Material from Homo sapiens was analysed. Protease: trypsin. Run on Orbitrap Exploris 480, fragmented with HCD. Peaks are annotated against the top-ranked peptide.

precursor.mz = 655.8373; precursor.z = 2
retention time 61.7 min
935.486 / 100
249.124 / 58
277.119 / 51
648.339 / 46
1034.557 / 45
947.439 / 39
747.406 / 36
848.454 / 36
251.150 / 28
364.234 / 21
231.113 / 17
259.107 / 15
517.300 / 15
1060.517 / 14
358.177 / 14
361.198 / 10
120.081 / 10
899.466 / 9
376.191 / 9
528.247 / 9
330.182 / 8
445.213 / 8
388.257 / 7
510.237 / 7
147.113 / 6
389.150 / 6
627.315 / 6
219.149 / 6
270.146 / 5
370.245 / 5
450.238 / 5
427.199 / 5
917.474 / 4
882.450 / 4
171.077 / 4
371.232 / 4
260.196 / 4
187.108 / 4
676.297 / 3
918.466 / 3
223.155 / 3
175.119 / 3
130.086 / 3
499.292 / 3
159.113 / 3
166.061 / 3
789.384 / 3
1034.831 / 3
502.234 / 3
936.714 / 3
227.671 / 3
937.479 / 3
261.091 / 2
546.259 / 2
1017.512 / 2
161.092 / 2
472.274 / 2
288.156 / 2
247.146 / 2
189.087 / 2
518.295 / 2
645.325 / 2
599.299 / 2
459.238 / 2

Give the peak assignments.
147.113,y1+ +K
260.196,y2+ +L
388.257,y3+ +Q
517.300,y4+ +E
648.339,y5+ +M
747.406,y6+ +V
848.454,y7+ +T
935.486,y8+ +S
1034.557,y9+ +V
277.119,b2+ +EF
376.191,b3+ +V
130.086,y1-NH3+
370.245,y3-H2O+
371.232,y3-NH3+
499.292,y4-H2O+
917.474,y8-H2O+
918.466,y8-NH3+
459.238,y8-H2O++
259.107,b2-H2O+
358.177,b3-H2O+
445.213,b4-H2O+
546.259,b5-H2O+
645.325,b6-H2O+
249.124,a2+
159.113,internal VS-CO
161.092,internal ST-CO
171.077,internal ST-H2O
187.108,internal VS
189.087,internal ST
219.149,internal FV-CO
247.146,internal FV
261.091,internal ME
270.146,internal VST-H2O
288.156,internal VST
389.150,internal MEQ
502.234,internal MEQL
120.081,imm F

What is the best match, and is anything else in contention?
1. EFVSTVMEQLK - 0.99

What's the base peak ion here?
The peak at m/z 935.486 is assigned to y8+, which represents the last 8 residues (STVMEQLK), charge 1+.

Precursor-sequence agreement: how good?
Calculation gives m/z 655.8367, hence an error of +1.0 ppm.

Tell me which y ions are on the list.
y1, y2, y3, y4, y5, y6, y7, y8 and y9.